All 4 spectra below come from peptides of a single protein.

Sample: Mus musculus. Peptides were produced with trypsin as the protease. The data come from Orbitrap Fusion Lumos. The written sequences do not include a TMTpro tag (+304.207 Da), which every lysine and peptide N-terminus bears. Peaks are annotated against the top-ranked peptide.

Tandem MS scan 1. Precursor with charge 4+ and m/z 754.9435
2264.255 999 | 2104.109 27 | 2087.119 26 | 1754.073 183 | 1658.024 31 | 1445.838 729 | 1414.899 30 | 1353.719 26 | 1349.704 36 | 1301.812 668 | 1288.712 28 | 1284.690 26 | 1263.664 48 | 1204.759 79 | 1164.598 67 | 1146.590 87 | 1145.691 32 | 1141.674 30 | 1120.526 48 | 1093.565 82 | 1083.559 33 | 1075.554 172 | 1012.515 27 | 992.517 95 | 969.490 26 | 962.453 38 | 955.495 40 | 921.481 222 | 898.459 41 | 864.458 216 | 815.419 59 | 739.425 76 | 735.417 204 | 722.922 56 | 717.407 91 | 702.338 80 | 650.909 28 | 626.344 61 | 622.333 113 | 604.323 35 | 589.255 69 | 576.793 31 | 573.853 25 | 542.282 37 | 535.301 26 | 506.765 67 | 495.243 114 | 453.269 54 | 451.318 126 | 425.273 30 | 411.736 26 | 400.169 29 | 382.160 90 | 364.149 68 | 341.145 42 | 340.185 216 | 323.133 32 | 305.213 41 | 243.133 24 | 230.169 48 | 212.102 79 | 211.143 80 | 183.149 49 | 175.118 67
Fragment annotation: y1 = 451.318, y5 = 1204.759, y6 = 1301.812, y7 = 1414.899, y10 = 1754.073, y16 2+ = 1141.674, b2 = 535.301, b3 = 622.333, b4 = 735.417, b5 = 864.458, b6 = 921.481, b7 = 992.517, b8 = 1093.565, b9 = 1164.598, b10 = 1263.664, b3-H2O = 604.323, b4-H2O = 717.407, b8-H2O = 1075.554, b9-H2O = 1146.590, int. PLE = 340.185, int. PLEI = 453.269, cleaved tag = 305.213
Suggested sequence: ETSLEGATAVPLEIPPSHKK - firm

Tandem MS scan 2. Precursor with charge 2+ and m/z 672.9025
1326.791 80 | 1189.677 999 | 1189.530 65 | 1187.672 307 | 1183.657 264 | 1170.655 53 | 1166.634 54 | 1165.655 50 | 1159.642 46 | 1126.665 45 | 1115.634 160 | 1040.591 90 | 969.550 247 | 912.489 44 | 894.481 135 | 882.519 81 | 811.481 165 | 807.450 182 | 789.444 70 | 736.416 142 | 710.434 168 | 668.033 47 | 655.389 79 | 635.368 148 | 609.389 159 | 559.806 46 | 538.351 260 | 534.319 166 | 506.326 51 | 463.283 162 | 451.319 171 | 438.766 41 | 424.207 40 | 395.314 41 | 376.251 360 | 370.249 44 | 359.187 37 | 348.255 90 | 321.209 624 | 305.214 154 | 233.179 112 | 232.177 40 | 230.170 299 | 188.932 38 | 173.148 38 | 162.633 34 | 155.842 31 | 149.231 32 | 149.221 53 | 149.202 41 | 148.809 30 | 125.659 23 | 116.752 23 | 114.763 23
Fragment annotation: y1 = 451.319, y2 = 538.351, y3 = 609.389, y4 = 710.434, y5 = 811.481, y6 = 882.519, y7 = 969.550, b1 = 376.251, b2 = 463.283, b3 = 534.319, b4 = 635.368, b5 = 736.416, b6 = 807.450, b7 = 894.481, b6-H2O = 789.444, a1 = 348.255, a3 = 506.326, cleaved tag = 305.214
Suggested sequence: ASATTASK - firm

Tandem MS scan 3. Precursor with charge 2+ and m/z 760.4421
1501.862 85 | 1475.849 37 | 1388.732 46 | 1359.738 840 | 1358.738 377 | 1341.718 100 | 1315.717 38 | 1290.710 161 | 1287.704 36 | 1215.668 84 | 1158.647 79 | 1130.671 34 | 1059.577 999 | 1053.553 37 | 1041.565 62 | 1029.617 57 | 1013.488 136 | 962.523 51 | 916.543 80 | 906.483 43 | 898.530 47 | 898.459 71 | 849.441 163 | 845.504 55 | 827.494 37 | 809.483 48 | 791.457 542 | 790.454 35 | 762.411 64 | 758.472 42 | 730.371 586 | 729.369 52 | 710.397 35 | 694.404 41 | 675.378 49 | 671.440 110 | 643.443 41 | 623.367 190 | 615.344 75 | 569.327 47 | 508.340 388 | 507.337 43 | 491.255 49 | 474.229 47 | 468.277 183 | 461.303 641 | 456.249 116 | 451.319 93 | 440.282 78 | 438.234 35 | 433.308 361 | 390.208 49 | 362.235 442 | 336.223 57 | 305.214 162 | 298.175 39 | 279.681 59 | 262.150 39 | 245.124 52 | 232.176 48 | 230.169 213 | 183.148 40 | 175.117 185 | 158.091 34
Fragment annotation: y1 = 175.117, y2 = 262.150, y3 = 390.208, y4 = 491.255, y6 = 675.378, y7 = 762.411, y8 = 849.441, y9 = 962.523, y10 = 1059.577, y11 = 1158.647, b1 = 362.235, b2 = 461.303, b4 = 671.440, b5 = 758.472, b6 = 845.504, b7 = 916.543, b8 = 1029.617, b9 = 1130.671, y1-NH3 = 158.091, y2-NH3 = 245.124, y4-NH3 = 474.229, y10-H2O = 1041.565, b6-H2O = 827.494, b7-H2O = 898.530, a2 = 433.308, a4 = 643.443, int. PIS = 298.175, int. PISSAL = 569.327, cleaved tag = 305.214
Suggested sequence: GVPISSALTQSR - firm

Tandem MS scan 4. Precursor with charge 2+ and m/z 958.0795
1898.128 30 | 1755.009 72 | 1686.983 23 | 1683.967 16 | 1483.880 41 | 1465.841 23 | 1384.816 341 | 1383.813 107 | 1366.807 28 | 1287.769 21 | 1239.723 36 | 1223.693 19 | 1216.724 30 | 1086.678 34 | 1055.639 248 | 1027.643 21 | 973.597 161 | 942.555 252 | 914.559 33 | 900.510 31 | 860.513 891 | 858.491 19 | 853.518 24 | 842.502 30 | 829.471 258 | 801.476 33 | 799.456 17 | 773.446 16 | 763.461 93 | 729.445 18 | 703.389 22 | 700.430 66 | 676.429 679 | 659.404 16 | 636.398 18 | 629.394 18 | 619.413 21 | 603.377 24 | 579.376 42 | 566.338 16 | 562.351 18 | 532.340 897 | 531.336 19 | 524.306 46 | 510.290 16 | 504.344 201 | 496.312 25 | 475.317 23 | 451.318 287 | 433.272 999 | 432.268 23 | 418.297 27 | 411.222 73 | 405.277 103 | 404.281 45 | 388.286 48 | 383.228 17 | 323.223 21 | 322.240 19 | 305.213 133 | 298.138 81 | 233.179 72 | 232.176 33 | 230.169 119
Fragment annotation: y1 = 451.318, y2 = 579.376, y3 = 676.429, y4 = 763.461, y5 = 860.513, y6 = 973.597, y7 = 1086.678, y10 = 1383.813, b1 = 433.272, b2 = 532.340, b3 = 629.394, b4 = 700.430, b5 = 829.471, b6 = 942.555, b7 = 1055.639, b9 = 1239.723, y2-NH3 = 562.351, y3-NH3 = 659.404, y5-H2O = 842.502, y11-NH3 = 1465.841, a1 = 405.277, a2 = 504.344, a5 = 801.476, a6 = 914.559, a7 = 1027.643, int. PAE = 298.138, int. PAEI = 411.222, int. PAEIL = 524.306, cleaved tag = 305.213
Suggested sequence: QVPAEILPSPQK - firm

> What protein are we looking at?
Nascent polypeptide-associated complex subunit alpha, muscle-specific form (Naca, P70670).